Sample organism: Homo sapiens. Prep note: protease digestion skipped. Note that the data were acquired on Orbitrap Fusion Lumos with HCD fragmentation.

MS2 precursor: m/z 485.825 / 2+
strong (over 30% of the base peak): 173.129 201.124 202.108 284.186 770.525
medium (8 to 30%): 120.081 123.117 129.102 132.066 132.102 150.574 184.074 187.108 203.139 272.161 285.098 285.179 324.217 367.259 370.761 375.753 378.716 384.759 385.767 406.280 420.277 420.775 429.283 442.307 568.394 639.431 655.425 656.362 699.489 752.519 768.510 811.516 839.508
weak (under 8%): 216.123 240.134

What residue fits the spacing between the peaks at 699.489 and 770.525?
The gap amounts to 71.036; the matching residue is alanine (A) at residue mass 71.037.

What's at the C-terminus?
L/I = leucine or isoleucine.

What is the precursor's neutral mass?
969.635 Da, i.e. (m/z − 1.00728) × 2.

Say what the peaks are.
y1+ = 132.10, a2+ = 173.13, b2+ = 201.12, y2+ = 203.14, b3+ = 272.16, b7-H2O++ = 375.75, b7++ = 384.76, y7++ = 385.77, b8++ = 420.28, y8++ = 442.31, b6+ = 655.43, y6+ = 699.49, b7+ = 768.51, y7+ = 770.53

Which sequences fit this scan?
SLAVRKIAL
Reliability: high

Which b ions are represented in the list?
b2, b3, b6, b7 and b8.

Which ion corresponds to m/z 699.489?
m/z 699.489 is y6+: the last 6 residues (VRKIAL), charge 1+.

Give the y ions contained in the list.
y1, y2, y6, y7 and y8.

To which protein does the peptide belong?
Retinol-binding protein 5 (RBP5, P82980), residues 27 to 35.